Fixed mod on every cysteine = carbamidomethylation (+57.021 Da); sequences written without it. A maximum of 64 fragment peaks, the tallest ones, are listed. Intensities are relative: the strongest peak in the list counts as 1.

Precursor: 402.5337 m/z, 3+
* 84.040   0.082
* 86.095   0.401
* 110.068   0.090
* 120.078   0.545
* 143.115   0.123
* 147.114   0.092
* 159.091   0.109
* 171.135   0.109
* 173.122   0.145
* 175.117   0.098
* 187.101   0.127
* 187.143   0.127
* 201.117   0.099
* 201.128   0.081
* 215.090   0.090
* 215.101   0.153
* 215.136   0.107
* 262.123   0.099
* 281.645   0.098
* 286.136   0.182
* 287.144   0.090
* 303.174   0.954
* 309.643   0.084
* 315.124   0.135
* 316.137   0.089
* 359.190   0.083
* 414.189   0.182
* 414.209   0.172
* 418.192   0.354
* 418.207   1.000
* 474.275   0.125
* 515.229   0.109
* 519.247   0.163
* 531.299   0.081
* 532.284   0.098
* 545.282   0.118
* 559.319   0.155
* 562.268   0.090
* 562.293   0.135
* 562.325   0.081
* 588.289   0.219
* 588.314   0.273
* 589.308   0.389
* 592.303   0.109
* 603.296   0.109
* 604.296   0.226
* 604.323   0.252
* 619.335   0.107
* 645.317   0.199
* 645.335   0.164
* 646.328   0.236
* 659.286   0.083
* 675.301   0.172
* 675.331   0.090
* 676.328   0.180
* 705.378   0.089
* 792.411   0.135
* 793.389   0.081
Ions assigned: 175.12 -> y_1+ +R; 303.17 -> y_2+ +Q; 418.21 -> y_3+ +D; 531.30 -> y_4+ +I; 588.31 -> y_5+ +G; 645.34 -> y_6+ +G; 792.41 -> y_7+ +F; 215.10 -> b_2+ +VD; 286.14 -> b_3+ +A; 675.30 -> b_7+; 603.30 -> prec++; 86.10 -> imm. L/I
Top hit: VDAQFGGIDQR
Certainty: confident
Formula: C51H80N16O18 | Calculated monoisotopic mass: 1204.5836 Da | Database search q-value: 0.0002 | Organism: Homo sapiens | Order taken from the database: V1-D2

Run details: The analysed material came from Homo sapiens. Tryptic digest of 4 µg cell lysate injected directly onto a 2 m, 100 µm i.d. monolithic silica C18 capillary column; 8 h gradient at 500 nL/min; TripleTOF 5600. Sample conditions: strain: 201B7 induced pluripotent stem cell line (passage 32); material: cell lysate tryptic digest. Proteins were proteolysed with trypsin. The peptides were measured on TripleTOF 5600.